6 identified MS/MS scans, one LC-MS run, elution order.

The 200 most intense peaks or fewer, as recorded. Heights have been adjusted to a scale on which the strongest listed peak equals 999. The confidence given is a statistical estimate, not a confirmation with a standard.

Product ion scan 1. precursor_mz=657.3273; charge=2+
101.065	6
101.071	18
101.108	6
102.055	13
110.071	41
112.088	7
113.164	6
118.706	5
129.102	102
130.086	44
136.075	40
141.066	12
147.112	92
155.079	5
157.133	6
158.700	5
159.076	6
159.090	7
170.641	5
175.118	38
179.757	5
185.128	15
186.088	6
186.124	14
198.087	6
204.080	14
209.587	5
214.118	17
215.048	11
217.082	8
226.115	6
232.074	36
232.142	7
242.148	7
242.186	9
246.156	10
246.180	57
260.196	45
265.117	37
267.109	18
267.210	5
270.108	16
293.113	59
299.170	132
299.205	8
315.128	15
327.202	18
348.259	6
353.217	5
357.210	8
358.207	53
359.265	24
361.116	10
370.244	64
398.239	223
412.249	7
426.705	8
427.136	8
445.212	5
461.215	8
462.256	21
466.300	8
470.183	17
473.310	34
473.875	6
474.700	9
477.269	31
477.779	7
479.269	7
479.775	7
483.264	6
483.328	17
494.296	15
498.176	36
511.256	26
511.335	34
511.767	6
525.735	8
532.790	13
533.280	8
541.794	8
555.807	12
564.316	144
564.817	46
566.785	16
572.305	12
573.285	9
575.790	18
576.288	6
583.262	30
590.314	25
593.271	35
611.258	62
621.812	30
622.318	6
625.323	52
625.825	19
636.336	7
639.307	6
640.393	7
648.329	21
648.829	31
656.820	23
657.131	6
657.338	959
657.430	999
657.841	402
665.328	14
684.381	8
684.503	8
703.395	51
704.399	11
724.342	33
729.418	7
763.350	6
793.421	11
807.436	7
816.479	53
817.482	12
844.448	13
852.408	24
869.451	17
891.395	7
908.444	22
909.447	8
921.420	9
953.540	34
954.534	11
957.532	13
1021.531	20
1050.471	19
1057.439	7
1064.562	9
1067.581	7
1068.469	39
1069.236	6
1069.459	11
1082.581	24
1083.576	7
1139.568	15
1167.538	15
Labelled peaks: [(147.112, "y1 +K"), (246.180, "y2 +V"), (462.256, "y4 +SE"), (590.314, "y5 +Q"), (703.395, "y6 +I"), (816.479, "y7 +L"), (953.540, "y8 +H"), (477.269, "y8(2+)"), (1082.581, "y9 +E"), (541.794, "y9(2+)"), (621.812, "y10(2+) +C[+57.0215]"), (232.074, "b2 +AC[+57.0215]"), (361.116, "b3 +E"), (498.176, "b4 +H"), (611.258, "b5 +L"), (724.342, "b6 +I"), (852.408, "b7 +Q"), (426.705, "b7(2+)"), (1068.469, "b9 +SE"), (1167.538, "b10 +V"), (129.102, "y1-H2O"), (130.086, "y1-NH3"), (357.210, "y3-H2O"), (572.305, "y5-H2O"), (573.285, "y5-NH3"), (1064.562, "y9-H2O"), (532.790, "y9-H2O(2+)"), (533.280, "y9-NH3(2+)"), (921.420, "b8-H2O"), (461.215, "b8-H2O(2+)"), (1050.471, "b9-H2O"), (525.735, "b9-H2O(2+)"), (204.080, "a2"), (470.183, "a4"), (583.262, "a5"), (648.329, "parent-H2O(2+)"), (427.136, "int(C[+57.0215]EH)"), (101.071, "imm(Q)"), (101.108, "imm(K)"), (102.055, "imm(E)"), (110.071, "imm(H)"), (622.318, "y10(2+) iso1"), (648.829, "parent-H2O(2+) iso1"), (704.399, "y6 iso1"), (817.482, "y7 iso1"), (1083.576, "y9 iso1")]
Rank 1: AC[+57.0215]EHLIQSEVK (prob. 0.99)
PTMs: carbamidomethylation on C2
Precursor error: -3.4 ppm
Measured neutral mass: 1312.640 Da
Stretches of unproven order: S8-E9

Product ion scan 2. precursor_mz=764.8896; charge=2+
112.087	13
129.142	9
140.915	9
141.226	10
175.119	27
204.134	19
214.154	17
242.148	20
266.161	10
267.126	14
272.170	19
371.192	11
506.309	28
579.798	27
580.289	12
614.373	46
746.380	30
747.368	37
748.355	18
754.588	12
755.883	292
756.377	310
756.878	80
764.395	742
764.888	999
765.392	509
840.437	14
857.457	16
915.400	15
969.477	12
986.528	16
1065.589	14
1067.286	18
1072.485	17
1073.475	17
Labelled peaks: [(175.119, "y1 +R"), (272.170, "y2 +P"), (614.373, "y5 +VSR"), (857.457, "y8 +AGD"), (579.798, "y11(2+) +TAE"), (242.148, "b2 +QL"), (371.192, "b3 +E"), (915.400, "b9"), (840.437, "y8-NH3"), (969.477, "y9-NH3"), (214.154, "a2"), (755.883, "parent-H2O(2+)"), (756.377, "parent-NH3(2+)"), (764.888, "parent(2+)"), (112.087, "imm(R-NH3)"), (756.878, "parent-NH3(2+) iso1"), (765.392, "parent(2+) iso1")]
Rank 1: QLETAEAGDVSRPR (prob. 0.90)
PTMs: none
Precursor error: +0.3 ppm
Measured neutral mass: 1527.765 Da
Stretches of unproven order: Q1-L2, T4-E6, A7-D9, V10-R12

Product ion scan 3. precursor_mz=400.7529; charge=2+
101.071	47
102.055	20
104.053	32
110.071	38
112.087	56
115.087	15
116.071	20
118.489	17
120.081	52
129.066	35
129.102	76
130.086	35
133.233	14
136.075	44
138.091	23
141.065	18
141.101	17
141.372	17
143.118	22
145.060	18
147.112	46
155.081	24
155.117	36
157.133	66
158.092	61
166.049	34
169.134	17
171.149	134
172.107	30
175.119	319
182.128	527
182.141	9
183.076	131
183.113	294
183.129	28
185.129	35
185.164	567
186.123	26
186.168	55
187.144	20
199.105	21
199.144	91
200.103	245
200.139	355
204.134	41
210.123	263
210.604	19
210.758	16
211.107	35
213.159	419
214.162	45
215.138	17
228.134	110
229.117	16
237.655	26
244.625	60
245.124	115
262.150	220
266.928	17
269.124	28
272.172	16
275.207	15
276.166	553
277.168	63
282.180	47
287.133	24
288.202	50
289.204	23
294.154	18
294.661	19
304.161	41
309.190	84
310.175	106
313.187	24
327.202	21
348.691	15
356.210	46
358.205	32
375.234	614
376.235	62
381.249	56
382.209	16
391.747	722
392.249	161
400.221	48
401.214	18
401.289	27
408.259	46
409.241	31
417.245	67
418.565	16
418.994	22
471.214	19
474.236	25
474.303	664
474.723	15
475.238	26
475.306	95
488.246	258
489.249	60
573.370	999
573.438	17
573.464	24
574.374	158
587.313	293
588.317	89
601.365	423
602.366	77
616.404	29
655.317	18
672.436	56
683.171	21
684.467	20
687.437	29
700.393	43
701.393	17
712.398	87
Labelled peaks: [(175.119, "y1 +R"), (262.150, "y2 +S"), (375.234, "y3 +I"), (474.303, "y4 +V"), (237.655, "y4(2+)"), (573.370, "y5 +V"), (672.436, "y6 +V"), (228.134, "b2 +QV"), (327.202, "b3 +V"), (158.092, "y1-NH3"), (245.124, "y2-NH3"), (358.205, "y3-NH3"), (210.123, "b2-H2O"), (211.107, "b2-NH3"), (309.190, "b3-H2O"), (310.175, "b3-NH3"), (408.259, "b4-H2O"), (409.241, "b4-NH3"), (101.071, "a1"), (200.139, "a2"), (391.747, "parent-H2O(2+)"), (171.149, "int(VV-CO)"), (185.164, "int(VI-CO)"), (199.144, "int(VV)"), (213.159, "int(VI)"), (112.087, "imm(R-NH3)"), (186.168, "int(VI-CO) iso1"), (214.162, "int(VI) iso1"), (376.235, "y3 iso1"), (392.249, "parent-H2O(2+) iso1"), (475.306, "y4 iso1"), (574.374, "y5 iso1")]
Rank 1: QVVVISR (prob. 0.99)
PTMs: none
Precursor error: -0.4 ppm
Measured neutral mass: 799.491 Da
Stretches of unproven order: none

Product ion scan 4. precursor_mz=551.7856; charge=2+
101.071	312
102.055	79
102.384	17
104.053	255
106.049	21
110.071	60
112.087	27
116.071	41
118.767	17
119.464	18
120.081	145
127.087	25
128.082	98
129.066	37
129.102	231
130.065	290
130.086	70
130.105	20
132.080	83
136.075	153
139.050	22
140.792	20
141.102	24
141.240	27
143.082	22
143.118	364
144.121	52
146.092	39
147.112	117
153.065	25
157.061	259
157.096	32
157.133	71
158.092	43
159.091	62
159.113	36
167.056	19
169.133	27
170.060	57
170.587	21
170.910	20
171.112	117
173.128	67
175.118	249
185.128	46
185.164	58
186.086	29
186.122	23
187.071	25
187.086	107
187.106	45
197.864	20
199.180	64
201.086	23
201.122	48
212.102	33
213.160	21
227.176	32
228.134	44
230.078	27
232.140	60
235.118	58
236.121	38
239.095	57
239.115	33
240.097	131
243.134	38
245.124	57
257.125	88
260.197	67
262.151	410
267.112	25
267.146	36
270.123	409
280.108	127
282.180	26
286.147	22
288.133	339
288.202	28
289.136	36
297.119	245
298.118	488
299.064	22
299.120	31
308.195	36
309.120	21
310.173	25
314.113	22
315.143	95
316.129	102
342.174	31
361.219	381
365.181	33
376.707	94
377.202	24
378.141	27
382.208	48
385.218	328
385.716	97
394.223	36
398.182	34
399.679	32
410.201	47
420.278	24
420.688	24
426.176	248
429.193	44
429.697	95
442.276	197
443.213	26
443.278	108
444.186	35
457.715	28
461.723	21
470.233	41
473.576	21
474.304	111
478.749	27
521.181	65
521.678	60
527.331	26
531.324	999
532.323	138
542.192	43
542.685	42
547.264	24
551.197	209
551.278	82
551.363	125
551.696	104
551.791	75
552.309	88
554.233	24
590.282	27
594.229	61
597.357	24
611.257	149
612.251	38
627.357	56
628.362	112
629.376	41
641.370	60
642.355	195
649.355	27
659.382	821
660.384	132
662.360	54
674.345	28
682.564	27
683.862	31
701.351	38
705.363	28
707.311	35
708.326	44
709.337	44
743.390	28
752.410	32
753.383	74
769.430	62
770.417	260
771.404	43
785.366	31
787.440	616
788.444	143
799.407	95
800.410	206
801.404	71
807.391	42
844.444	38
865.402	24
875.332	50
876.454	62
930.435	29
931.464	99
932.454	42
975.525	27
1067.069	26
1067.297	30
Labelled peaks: [(175.118, "y1 +R"), (262.151, "y2 +S"), (361.219, "y3 +V"), (474.304, "y4 +L"), (531.324, "y5 +G"), (659.382, "y6 +Q"), (787.440, "y7 +Q"), (394.223, "y7(2+)"), (316.129, "b2 +EW"), (444.186, "b3 +Q"), (158.092, "y1-NH3"), (245.124, "y2-NH3"), (641.370, "y6-H2O"), (642.355, "y6-NH3"), (769.430, "y7-H2O"), (770.417, "y7-NH3"), (385.218, "y7-H2O(2+)"), (478.749, "y8-NH3(2+)"), (298.118, "b2-H2O"), (426.176, "b3-H2O"), (554.233, "b4-H2O"), (611.257, "b5-H2O"), (102.055, "a1"), (288.133, "a2"), (143.118, "int(GL-CO)"), (159.113, "int(VS-CO)"), (171.112, "int(GL)"), (185.164, "int(LV-CO)"), (186.086, "int(QG)"), (187.106, "int(VS)"), (213.160, "int(LV)"), (257.125, "int(QQ)"), (315.143, "int(WQ)"), (101.071, "imm(Q)"), (112.087, "imm(R-NH3)"), (159.091, "imm(W)"), (144.121, "int(GL-CO) iso1"), (289.136, "a2 iso1"), (299.120, "b2-H2O iso1"), (532.323, "y5 iso1"), (660.384, "y6 iso1"), (788.444, "y7 iso1")]
Rank 1: EWQQGLVSR (prob. 0.99)
PTMs: none
Precursor error: -0.1 ppm
Measured neutral mass: 1101.557 Da
Stretches of unproven order: E1-W2

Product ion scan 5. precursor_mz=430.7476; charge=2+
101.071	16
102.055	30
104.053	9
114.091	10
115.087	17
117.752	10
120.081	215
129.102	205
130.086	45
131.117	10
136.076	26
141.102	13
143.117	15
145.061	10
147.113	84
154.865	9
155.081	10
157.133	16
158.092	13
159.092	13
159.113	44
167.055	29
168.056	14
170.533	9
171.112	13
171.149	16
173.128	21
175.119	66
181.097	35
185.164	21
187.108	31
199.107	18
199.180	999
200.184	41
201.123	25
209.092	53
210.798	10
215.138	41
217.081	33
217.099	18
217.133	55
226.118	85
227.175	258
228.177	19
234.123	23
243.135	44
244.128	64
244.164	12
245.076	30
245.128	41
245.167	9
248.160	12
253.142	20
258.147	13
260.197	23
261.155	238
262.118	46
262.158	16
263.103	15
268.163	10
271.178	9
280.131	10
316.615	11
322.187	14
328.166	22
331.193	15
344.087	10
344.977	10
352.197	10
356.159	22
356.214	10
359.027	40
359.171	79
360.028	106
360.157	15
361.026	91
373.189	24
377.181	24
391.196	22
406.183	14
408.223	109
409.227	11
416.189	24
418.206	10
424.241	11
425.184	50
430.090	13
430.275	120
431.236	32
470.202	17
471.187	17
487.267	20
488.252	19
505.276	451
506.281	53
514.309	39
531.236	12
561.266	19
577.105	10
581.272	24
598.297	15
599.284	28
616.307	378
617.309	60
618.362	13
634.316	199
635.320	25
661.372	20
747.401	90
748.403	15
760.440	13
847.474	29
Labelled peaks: [(147.113, "y1 +K"), (261.155, "y2 +N"), (408.223, "y3 +F"), (505.276, "y4 +P"), (253.142, "y4(2+)"), (634.316, "y5 +E"), (747.401, "y6 +I"), (227.175, "b2 +LI"), (356.214, "b3 +E"), (129.102, "y1-H2O"), (130.086, "y1-NH3"), (244.128, "y2-NH3"), (391.196, "y3-NH3"), (487.267, "y4-H2O"), (488.252, "y4-NH3"), (616.307, "y5-H2O"), (199.180, "a2"), (215.138, "int(IE-CO)"), (217.133, "int(PF-CO)"), (234.123, "int(FN-CO)"), (243.135, "int(IE)"), (245.128, "int(PF)"), (262.118, "int(FN)"), (359.171, "int(PFN)"), (102.055, "imm(E)"), (120.081, "imm(F)"), (200.184, "a2 iso1"), (228.177, "b2 iso1"), (262.158, "y2 iso1"), (409.227, "y3 iso1"), (506.281, "y4 iso1"), (617.309, "y5-H2O iso1"), (635.320, "y5 iso1"), (748.403, "y6 iso1")]
Rank 1: LIEPFNK (prob. 0.99)
PTMs: none
Precursor error: +0.3 ppm
Measured neutral mass: 859.481 Da
Stretches of unproven order: none

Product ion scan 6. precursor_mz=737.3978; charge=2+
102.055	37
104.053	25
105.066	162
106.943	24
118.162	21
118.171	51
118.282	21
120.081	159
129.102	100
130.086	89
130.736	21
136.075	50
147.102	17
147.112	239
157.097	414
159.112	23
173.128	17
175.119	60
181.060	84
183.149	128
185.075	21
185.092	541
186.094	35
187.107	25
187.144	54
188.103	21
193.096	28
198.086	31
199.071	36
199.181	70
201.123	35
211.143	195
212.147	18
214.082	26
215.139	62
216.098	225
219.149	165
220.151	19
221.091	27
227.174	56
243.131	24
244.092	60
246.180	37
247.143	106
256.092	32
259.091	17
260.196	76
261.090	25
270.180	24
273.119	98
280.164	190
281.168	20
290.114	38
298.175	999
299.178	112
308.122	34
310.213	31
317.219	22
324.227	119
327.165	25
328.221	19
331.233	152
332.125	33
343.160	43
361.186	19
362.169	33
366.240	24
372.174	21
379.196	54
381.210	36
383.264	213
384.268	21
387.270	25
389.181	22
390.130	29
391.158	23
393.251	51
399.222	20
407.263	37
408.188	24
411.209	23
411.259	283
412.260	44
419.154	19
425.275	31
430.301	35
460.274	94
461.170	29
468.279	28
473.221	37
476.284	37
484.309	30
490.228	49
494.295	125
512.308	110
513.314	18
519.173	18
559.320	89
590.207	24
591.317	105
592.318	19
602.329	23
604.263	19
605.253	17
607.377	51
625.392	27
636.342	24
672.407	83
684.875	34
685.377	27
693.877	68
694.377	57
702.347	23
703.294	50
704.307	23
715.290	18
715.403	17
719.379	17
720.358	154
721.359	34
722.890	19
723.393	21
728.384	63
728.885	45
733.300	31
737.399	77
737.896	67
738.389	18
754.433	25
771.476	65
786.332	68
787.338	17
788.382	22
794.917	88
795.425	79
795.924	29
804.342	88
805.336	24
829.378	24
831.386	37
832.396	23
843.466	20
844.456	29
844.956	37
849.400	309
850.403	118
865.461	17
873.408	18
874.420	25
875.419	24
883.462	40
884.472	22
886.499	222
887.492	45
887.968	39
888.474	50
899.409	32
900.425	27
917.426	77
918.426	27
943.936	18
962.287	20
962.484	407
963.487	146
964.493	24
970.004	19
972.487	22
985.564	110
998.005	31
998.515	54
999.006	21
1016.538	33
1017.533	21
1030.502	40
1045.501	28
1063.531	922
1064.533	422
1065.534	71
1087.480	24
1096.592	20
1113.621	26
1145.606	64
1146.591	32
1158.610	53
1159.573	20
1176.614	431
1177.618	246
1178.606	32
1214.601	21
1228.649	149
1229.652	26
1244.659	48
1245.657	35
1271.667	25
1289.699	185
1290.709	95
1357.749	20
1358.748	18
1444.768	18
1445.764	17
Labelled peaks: [(147.112, "y1 +K"), (260.196, "y2 +I"), (331.233, "y3 +A"), (460.274, "y4 +E"), (591.317, "y5 +M"), (720.358, "y6 +E"), (849.400, "y7 +E"), (962.484, "y8 +L"), (1063.531, "y9 +T"), (1176.614, "y10 +L"), (1289.699, "y11 +L"), (693.877, "y12(2+) +P"), (185.092, "b2 +SP"), (298.175, "b3 +L"), (411.259, "b4 +L"), (512.308, "b5 +T"), (625.392, "b6 +L"), (754.433, "b7 +E"), (1214.601, "b11"), (129.102, "y1-H2O"), (130.086, "y1-NH3"), (702.347, "y6-H2O"), (831.386, "y7-H2O"), (1158.610, "y10-H2O"), (636.342, "y11-H2O(2+)"), (684.875, "y12-H2O(2+)"), (280.164, "b3-H2O"), (393.251, "b4-H2O"), (494.295, "b5-H2O"), (607.377, "b6-H2O"), (865.461, "b8-H2O"), (157.097, "a2"), (270.180, "a3"), (383.264, "a4"), (484.309, "a5"), (728.384, "parent-H2O(2+)"), (737.399, "parent(2+)"), (183.149, "int(PL-CO)"), (187.144, "int(LT-CO)"), (199.181, "int(LL-CO)"), (211.143, "int(PL)"), (215.139, "int(LT)"), (227.174, "int(LL)"), (243.131, "int(LE)"), (259.091, "int(EE)"), (261.090, "int(EM)"), (310.213, "int(LLT-H2O)"), (324.227, "int(PLL)"), (328.221, "int(LLT)"), (332.125, "int(MEA)"), (372.174, "int(LEE)"), (390.130, "int(EEM)"), (425.275, "int(PLLT)"), (461.170, "int(EMEA)"), (473.221, "int(TLEE)"), (519.173, "int(EEME)"), (102.055, "imm(E)"), (104.053, "imm(M)"), (186.094, "b2 iso1"), (212.147, "int(PL) iso1"), (281.168, "b3-H2O iso1"), (299.178, "b3 iso1"), (384.268, "a4 iso1"), (412.260, "b4 iso1"), (513.314, "b5 iso1"), (592.318, "y5 iso1"), (685.377, "y12-H2O(2+) iso1"), (694.377, "y12(2+) iso1"), (721.359, "y6 iso1"), (728.885, "parent-H2O(2+) iso1"), (737.896, "parent(2+) iso1"), (832.396, "y7-H2O iso1"), (850.403, "y7 iso1"), (963.487, "y8 iso1"), (964.493, "y8 iso2"), (1064.533, "y9 iso1"), (1065.534, "y9 iso2"), (1177.618, "y10 iso1"), (1290.709, "y11 iso1")]
Rank 1: SPLLTLEEMEAIK (prob. 0.99)
PTMs: none
Precursor error: +1.0 ppm
Measured neutral mass: 1472.781 Da
Stretches of unproven order: none
Likely interfering peptide: SQGYSVGSSLVEDDKLDLAVK, charge 3, m/z 737.38; its peaks: b2 216.098, y2 246.180, b3 273.119, y3 317.219, y4 430.301, y10 1145.606, y12 1357.749

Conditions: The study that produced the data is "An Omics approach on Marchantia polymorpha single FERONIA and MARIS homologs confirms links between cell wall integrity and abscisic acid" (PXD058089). Sample from Marchantia polymorpha. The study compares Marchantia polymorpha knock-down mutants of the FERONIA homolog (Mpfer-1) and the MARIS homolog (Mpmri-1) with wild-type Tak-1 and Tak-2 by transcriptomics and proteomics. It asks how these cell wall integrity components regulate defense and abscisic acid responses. Experimental condition: run type: fraction series; material: thallus with rhizoids; pooled conditions: Tak-1, Tak-2, Mpfer-1, Mpmri-1; extract: strong cation exchange fractionation; fraction: SCX fraction 7. The enzyme used for digestion was trypsin. Precursors were fragmented using HCD; instrument: Q Exactive Plus.